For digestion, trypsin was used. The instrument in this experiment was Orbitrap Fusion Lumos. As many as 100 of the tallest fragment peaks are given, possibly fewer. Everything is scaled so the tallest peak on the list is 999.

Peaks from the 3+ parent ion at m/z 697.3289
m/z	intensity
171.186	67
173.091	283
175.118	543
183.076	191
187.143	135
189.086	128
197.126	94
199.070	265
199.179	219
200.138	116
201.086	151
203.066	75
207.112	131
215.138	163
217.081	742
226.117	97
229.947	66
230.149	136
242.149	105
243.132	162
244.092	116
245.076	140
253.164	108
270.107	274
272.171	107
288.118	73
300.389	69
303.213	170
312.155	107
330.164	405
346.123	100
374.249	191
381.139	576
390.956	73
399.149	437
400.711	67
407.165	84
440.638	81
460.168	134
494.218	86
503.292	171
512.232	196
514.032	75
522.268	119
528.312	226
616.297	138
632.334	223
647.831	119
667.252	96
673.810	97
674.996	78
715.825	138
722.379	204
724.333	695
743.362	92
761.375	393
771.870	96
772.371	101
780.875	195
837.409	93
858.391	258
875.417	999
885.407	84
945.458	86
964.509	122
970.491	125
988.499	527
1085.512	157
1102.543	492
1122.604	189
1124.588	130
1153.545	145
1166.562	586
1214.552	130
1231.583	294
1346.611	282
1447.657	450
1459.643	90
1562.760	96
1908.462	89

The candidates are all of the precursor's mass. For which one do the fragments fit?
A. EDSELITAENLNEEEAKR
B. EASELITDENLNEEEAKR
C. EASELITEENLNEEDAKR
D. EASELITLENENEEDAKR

B fits best.

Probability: 0.99
Fragment assignments: 173.091 = a2; 175.118 = y1; 183.076 = b2-18; 187.143 = int(IT-28); 189.086 = int(SE-28); 197.126 = int(IT-18); 199.070 = int(SE-18); 200.138 = int(AK); 201.086 = b2; 215.138 = int(IT); 217.081 = int(SE); 243.132 = int(EL); 244.092 = int(EN); 245.076 = int(DE); 270.107 = b3-18; 288.118 = b3; 303.213 = y2; 312.155 = int(SEL-18); 330.164 = int(SEL); 346.123 = int(TDE); 374.249 = y3; 399.149 = b4-18; 460.168 = int(TDEN); 503.292 = y4; 512.232 = b5-18; 616.297 = y10(2+); 632.334 = y5; 673.810 = y11(2+); 715.825 = y12-17(2+); 724.333 = y12(2+); 743.362 = y6-18; 761.375 = y6; 771.870 = y13-18(2+); 772.371 = y13-18(2+) isotope; 780.875 = y13(2+); 837.409 = y14(2+); 858.391 = y7-17; 875.417 = y7; 945.458 = y16(2+); 970.491 = y8-18; 988.499 = y8; 1085.512 = y9-17; 1102.543 = y9; 1214.552 = y10-17; 1231.583 = y10; 1346.611 = y11; 1447.657 = y12